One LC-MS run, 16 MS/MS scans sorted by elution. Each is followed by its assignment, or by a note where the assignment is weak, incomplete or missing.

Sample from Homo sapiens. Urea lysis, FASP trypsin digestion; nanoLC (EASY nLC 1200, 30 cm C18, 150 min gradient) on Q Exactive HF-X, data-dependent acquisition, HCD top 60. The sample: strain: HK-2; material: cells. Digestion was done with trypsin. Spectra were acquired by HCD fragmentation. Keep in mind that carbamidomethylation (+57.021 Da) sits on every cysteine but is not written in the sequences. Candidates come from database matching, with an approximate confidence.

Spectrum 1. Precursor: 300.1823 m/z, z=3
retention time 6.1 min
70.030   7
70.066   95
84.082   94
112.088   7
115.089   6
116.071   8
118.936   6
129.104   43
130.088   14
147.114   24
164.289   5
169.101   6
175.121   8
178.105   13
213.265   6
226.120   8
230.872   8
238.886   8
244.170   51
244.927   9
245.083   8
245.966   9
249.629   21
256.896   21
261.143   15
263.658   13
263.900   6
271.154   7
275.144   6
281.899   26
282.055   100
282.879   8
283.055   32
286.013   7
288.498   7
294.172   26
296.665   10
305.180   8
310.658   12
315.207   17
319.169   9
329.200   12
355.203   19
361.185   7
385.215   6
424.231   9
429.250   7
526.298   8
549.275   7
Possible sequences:
- KKDPNAPK isolated at M+1: confident
Peak identities: 147.114 -> y_1, 244.170 -> y_2, 315.207 -> y_3, 429.250 -> y_4, 526.298 -> y_5, 263.658 -> y_5++, 385.215 -> y_7++, 129.104 -> b_2++, 130.088 -> y_1-NH3, 355.203 -> b_3-NH3, 178.105 -> b_3-NH3++, 319.169 -> b_6-NH3++, 294.172 -> parent-NH3+++, 70.066 -> imm P, 84.082 -> imm K-NH3

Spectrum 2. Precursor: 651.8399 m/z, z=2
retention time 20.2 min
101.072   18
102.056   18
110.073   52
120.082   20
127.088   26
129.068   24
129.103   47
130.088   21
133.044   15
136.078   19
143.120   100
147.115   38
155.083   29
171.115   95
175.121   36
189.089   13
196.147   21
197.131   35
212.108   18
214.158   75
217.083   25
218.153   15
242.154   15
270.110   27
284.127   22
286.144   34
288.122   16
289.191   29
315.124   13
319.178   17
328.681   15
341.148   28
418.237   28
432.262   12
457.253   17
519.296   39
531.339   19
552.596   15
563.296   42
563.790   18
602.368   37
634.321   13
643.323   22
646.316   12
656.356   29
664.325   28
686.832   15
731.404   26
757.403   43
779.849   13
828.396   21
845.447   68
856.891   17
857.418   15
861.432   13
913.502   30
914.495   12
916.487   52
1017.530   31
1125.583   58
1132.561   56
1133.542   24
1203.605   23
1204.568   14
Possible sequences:
- VADTANEALEAAK: confident
Peak identities: 147.115 -> y_1, 218.153 -> y_2, 289.191 -> y_3, 418.237 -> y_4, 731.404 -> y_7, 845.447 -> y_8, 916.487 -> y_9, 1017.530 -> y_10, 1132.561 -> y_11, 1203.605 -> y_12, 171.115 -> b_2, 286.144 -> b_3, 129.103 -> y_1-H2O, 130.088 -> y_1-NH3, 143.120 -> a_2, 643.323 -> parent-NH3++, 270.110 -> int(ADT-H2O), 288.122 -> int(ADT), 102.056 -> imm E

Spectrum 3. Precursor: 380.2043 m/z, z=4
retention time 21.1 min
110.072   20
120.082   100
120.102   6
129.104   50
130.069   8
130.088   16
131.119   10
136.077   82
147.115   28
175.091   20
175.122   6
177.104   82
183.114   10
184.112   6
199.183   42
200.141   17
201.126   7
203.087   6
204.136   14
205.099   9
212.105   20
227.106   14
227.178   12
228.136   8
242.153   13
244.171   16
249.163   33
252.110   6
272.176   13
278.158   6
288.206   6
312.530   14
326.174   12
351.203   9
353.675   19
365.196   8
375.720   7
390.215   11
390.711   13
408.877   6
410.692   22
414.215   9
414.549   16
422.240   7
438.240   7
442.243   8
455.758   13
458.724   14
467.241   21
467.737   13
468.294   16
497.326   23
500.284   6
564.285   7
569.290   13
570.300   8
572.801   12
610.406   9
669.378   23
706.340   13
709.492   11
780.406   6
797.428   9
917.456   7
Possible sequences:
- LYPNIDKDHAFGK: fairly confident
Peak identities: 147.115 -> y_1, 204.136 -> y_2, 351.203 -> y_3, 422.240 -> y_4, 917.456 -> y_8, 572.801 -> y_10++, 414.549 -> y_11+++, 129.104 -> y_1-H2O, 130.088 -> y_1-NH3, 564.285 -> y_10-NH3++, 414.215 -> b_7-NH3++, 249.163 -> a_2, 110.072 -> imm H, 120.082 -> imm F, 136.077 -> imm Y

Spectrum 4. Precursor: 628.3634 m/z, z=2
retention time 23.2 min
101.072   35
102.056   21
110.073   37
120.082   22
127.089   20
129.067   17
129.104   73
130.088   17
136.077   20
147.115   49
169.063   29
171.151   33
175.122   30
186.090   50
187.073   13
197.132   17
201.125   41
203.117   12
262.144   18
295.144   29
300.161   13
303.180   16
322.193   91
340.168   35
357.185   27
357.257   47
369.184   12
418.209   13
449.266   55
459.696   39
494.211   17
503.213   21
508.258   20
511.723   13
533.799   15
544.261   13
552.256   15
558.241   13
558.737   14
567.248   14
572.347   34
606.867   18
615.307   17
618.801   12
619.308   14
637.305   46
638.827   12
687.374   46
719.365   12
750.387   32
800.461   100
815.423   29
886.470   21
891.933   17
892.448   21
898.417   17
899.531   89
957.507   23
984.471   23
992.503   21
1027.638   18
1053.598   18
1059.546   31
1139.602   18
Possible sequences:
- GQK(+43.01)VLDSGAPIK: fairly confident
Peak identities: 147.115 -> y_1, 357.257 -> y_3, 572.347 -> y_6, 687.374 -> y_7, 800.461 -> y_8, 899.531 -> y_9, 186.090 -> b_2, 129.104 -> y_1-H2O, 130.088 -> y_1-NH3, 1053.598 -> y_10-NH3, 169.063 -> b_2-NH3, 340.168 -> b_3-NH3, 101.072 -> imm Q

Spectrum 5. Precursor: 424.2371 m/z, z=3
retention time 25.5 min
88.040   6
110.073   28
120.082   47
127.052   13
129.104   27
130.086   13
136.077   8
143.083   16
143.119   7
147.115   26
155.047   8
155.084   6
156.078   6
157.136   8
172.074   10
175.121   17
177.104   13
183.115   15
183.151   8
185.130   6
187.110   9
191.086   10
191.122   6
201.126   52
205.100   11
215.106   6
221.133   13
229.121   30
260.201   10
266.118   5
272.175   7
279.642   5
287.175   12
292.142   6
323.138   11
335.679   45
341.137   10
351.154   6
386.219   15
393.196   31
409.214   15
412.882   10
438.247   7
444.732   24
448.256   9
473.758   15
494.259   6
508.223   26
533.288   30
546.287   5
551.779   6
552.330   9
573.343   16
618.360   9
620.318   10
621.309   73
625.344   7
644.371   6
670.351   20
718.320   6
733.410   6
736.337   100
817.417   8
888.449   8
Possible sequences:
- NPLASHDYILK: tentative
Peak identities: 147.115 -> y_1, 260.201 -> y_2, 473.758 -> y_8++, 386.219 -> y_10+++, 620.318 -> b_6, 129.104 -> y_1-H2O, 130.086 -> y_1-NH3, 718.320 -> b_7-NH3, 88.040 -> imm D, 110.073 -> imm H, 136.077 -> imm Y

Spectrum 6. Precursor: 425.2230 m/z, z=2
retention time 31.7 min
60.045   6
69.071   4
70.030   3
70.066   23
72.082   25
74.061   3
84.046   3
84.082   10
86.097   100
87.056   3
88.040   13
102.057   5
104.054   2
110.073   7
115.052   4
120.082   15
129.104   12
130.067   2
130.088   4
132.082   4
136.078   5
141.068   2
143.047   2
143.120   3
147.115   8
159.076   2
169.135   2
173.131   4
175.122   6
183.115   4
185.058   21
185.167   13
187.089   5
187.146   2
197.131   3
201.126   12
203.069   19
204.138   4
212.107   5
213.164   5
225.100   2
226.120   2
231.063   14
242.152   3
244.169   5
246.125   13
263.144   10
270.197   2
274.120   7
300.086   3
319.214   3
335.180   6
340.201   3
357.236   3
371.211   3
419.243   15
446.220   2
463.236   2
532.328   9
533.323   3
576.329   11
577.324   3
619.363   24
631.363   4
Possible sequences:
- SWLQMGK: fairly confident
Peak identities: 147.115 -> y_1, 204.138 -> y_2, 335.180 -> y_3, 463.236 -> y_4, 576.329 -> y_5, 274.120 -> b_2, 129.104 -> y_1-H2O, 130.088 -> y_1-NH3, 446.220 -> y_4-NH3, 60.045 -> a_1, 246.125 -> a_2, 84.046 -> imm Q-NH3, 84.082 -> imm K-NH3, 86.097 -> imm L/I, 104.054 -> imm M

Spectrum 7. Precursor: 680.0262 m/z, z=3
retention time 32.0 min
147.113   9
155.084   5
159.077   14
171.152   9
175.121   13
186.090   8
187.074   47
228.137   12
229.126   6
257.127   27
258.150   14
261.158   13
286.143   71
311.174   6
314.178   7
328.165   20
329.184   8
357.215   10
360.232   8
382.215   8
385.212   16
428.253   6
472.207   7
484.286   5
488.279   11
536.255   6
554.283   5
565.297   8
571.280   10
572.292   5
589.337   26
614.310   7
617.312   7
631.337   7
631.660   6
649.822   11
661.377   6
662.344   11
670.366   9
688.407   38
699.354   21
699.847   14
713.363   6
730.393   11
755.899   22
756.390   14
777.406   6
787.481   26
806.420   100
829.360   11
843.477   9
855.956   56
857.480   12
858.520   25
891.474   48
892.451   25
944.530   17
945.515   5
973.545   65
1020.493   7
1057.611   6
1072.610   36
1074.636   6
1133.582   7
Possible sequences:
- AGQAVTIVAQYRPEEYSR: fairly confident
Peak identities: 175.121 -> y_1, 649.822 -> y_10++, 699.354 -> y_11++, 755.899 -> y_12++, 806.420 -> y_13++, 855.956 -> y_14++, 891.474 -> y_15++, 257.127 -> b_3, 328.165 -> b_4, 536.255 -> y_4-H2O

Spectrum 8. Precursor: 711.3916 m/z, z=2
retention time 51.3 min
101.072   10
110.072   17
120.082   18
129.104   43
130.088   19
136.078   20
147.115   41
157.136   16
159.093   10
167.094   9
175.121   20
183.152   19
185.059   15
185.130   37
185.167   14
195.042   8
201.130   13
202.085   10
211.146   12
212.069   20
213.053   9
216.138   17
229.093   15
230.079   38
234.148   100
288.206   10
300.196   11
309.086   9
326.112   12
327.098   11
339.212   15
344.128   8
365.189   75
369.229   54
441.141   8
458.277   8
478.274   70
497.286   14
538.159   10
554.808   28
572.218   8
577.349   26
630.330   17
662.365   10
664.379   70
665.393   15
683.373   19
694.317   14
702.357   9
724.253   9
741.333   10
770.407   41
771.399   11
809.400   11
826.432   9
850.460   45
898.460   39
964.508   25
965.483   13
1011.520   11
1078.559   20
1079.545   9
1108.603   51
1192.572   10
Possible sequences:
- IAEPLQSWQPPR: confident
Peak identities: 175.121 -> y_1, 369.229 -> y_3, 497.286 -> y_4, 683.373 -> y_5, 770.407 -> y_6, 898.460 -> y_7, 1108.603 -> y_9, 554.808 -> y_9++, 185.130 -> b_2, 157.136 -> a_2, 101.072 -> imm Q, 159.093 -> imm W

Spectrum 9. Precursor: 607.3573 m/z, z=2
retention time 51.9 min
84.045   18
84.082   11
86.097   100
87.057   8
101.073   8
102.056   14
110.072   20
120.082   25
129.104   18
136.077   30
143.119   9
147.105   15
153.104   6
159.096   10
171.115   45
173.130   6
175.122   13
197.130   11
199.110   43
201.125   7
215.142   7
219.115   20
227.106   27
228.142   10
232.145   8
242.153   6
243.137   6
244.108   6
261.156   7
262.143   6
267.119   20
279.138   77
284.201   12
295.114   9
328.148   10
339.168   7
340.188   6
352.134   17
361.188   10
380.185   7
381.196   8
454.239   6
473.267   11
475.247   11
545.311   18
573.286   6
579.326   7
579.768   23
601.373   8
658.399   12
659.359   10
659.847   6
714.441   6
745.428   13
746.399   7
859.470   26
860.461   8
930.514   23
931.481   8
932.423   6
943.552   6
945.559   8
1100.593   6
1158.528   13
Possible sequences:
- LGLANSLAIEGR: confident
Peak identities: 175.122 -> y_1, 232.145 -> y_2, 361.188 -> y_3, 545.311 -> y_5, 658.399 -> y_6, 745.428 -> y_7, 859.470 -> y_8, 930.514 -> y_9, 171.115 -> b_2, 284.201 -> b_3, 153.104 -> b_2-H2O, 143.119 -> a_2, 242.153 -> int(GLA), 84.045 -> imm E-H2O, 86.097 -> imm L/I, 87.057 -> imm N, 102.056 -> imm E

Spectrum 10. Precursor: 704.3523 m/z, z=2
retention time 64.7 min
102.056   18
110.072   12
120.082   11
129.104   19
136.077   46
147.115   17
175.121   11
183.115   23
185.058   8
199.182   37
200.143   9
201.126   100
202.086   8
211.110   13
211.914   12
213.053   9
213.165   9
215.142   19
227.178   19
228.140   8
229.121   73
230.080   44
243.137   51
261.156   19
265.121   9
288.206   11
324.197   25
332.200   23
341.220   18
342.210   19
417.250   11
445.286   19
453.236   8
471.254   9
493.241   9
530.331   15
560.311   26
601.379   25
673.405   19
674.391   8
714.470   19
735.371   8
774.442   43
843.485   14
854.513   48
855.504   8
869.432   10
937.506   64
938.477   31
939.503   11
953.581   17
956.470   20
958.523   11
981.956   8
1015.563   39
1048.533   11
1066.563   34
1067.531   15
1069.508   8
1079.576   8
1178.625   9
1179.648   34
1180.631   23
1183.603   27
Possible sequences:
- DNYGDEIAIELR: fairly confident
Peak identities: 175.121 -> y_1, 288.206 -> y_2, 417.250 -> y_3, 530.331 -> y_4, 601.379 -> y_5, 714.470 -> y_6, 843.485 -> y_7, 958.523 -> y_8, 1015.563 -> y_9, 1178.625 -> y_10, 230.080 -> b_2, 471.254 -> y_8-NH3++, 213.053 -> b_2-NH3, 202.086 -> a_2, 102.056 -> imm E, 136.077 -> imm Y

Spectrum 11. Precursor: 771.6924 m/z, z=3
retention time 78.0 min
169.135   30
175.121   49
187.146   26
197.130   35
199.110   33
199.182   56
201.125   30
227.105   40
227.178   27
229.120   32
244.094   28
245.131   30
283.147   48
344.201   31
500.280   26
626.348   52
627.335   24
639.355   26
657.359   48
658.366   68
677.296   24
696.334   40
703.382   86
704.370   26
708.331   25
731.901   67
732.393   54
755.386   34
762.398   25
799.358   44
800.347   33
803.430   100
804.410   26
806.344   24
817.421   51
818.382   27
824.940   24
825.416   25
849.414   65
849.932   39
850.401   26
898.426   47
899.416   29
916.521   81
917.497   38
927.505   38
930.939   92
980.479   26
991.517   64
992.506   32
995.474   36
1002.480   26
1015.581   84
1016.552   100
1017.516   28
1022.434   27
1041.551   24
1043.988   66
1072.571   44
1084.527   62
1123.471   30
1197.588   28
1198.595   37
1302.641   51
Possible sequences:
- GCDATCWGPGPGGCLQTLLHR: tentative
- IEETTMTTQTPACPSCSRSR: doubtful
Another sequence also explains some of the peaks.
Peak identities (top candidate): 175.121 -> y_1, 703.382 -> y_13++

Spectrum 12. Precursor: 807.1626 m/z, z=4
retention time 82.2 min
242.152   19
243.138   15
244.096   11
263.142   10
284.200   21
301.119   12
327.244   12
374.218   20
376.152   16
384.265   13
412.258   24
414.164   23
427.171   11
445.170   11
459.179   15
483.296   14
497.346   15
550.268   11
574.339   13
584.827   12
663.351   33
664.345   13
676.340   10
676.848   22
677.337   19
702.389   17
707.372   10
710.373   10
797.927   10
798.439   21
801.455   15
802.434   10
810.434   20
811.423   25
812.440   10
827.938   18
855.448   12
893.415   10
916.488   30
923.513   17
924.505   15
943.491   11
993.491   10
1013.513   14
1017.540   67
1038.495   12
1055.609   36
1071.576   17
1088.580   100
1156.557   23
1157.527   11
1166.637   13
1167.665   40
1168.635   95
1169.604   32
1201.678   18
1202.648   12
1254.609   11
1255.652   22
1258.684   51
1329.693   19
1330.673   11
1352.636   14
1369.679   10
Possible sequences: no reliable match

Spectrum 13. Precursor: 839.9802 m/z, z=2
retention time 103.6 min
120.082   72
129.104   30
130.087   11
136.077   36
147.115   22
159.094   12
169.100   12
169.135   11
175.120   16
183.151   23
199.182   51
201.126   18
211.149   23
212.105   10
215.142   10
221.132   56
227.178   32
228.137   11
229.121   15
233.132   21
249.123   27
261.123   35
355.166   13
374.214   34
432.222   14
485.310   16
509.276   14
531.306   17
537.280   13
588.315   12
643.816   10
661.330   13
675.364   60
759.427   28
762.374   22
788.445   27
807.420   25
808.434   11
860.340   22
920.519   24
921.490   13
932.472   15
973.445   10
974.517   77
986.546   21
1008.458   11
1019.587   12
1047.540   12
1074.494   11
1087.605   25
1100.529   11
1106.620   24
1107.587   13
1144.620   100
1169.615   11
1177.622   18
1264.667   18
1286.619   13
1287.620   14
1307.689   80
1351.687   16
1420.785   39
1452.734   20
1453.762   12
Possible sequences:
- ILTSSASVIFEGVDIK: confident
Peak identities: 147.115 -> y_1, 531.306 -> y_5, 807.420 -> y_7, 920.519 -> y_8, 1106.620 -> y_10, 1264.667 -> y_12, 1351.687 -> y_13, 1452.734 -> y_14, 227.178 -> b_2, 759.427 -> b_8, 1019.587 -> b_10, 129.104 -> y_1-H2O, 130.087 -> y_1-NH3, 199.182 -> a_2, 120.082 -> imm F

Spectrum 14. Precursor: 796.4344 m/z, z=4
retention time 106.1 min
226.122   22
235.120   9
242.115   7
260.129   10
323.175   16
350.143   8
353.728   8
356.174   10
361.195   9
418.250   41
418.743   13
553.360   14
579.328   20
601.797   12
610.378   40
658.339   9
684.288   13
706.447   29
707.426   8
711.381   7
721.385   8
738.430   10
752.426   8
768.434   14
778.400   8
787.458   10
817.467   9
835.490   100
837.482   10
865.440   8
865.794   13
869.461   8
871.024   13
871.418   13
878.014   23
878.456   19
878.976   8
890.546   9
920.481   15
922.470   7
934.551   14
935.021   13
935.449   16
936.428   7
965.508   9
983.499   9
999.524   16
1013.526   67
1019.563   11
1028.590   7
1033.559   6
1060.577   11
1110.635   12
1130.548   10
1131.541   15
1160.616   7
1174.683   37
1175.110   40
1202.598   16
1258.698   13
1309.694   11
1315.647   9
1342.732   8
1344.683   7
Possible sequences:
- DGGYPHGPPGPLGLLGVRPGMPPQPQGPAPLR: tentative
Peak identities: 553.360 -> y_5, 610.378 -> y_6, 738.430 -> y_7, 835.490 -> y_8, 418.250 -> y_8++, 1060.577 -> y_10, 579.328 -> y_11++, 1019.563 -> y_20++, 684.288 -> b_7, 601.797 -> b_13++, 1315.647 -> b_14, 658.339 -> b_14++, 1013.526 -> b_21++, 869.461 -> y_17-NH3++, 226.122 -> int(GPA), 323.175 -> int(PPQ)

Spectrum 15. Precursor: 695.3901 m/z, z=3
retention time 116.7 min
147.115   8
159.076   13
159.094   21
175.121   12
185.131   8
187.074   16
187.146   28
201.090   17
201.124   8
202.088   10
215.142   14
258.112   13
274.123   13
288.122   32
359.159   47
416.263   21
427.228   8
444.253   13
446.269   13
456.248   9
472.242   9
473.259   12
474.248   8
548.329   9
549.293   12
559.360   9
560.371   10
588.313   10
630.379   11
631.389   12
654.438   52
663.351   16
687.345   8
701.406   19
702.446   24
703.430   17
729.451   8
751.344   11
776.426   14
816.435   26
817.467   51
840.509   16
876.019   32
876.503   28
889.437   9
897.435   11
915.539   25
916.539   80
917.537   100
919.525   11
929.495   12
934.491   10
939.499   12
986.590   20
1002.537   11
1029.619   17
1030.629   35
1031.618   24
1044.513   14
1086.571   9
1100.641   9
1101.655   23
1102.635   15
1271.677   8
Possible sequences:
- EGFPIRPHYFWPLLVGR: leaning
Peak identities: 175.121 -> y_1, 654.438 -> y_6, 840.509 -> y_7, 876.019 -> y_14++, 187.074 -> b_2, 934.491 -> b_8, 549.293 -> b_9++, 159.076 -> a_2, 159.094 -> imm W

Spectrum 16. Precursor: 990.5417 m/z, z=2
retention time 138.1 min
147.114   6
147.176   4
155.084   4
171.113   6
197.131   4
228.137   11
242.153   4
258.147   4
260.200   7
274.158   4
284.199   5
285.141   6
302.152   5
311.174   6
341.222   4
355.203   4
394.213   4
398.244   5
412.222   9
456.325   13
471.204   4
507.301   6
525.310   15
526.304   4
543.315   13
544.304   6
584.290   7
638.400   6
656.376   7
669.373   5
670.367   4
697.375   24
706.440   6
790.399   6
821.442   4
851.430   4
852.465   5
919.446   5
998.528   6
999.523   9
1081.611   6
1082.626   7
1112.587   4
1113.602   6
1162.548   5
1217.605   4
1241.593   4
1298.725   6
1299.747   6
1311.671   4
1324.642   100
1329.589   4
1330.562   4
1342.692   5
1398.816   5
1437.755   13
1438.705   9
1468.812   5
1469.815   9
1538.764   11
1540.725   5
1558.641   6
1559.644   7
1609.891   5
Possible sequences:
- IGLSATLPNYEDVATFLR: leaning
Peak identities: 821.442 -> y_7, 1324.642 -> y_11, 1437.755 -> y_12, 1538.764 -> y_13, 171.113 -> b_2, 284.199 -> b_3, 543.315 -> b_6, 525.310 -> b_6-H2O, 638.400 -> b_7-H2O, 258.147 -> int(GLS)